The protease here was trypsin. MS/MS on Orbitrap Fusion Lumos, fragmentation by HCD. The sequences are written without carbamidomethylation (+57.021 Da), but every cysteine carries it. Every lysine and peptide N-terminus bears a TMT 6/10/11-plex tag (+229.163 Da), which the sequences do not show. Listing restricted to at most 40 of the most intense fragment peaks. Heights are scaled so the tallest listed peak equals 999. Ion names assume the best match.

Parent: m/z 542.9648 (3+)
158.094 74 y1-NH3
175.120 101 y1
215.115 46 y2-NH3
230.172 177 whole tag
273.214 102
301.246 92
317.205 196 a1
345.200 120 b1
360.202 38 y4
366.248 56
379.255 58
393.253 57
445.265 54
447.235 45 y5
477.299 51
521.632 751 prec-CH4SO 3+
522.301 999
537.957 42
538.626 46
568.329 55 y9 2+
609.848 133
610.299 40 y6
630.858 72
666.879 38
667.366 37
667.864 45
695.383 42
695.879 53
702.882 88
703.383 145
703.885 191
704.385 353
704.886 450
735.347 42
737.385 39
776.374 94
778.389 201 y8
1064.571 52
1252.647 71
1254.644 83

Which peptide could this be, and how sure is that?
DM[Oxidation]KPAYSGAGR
Confidence in the match: secure

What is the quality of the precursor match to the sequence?
theoretical_mz=542.9607; error=+7.6 ppm.

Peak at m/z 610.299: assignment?
The peak at m/z 610.299 is y6: the last 6 residues (YSGAGR), charge 1+.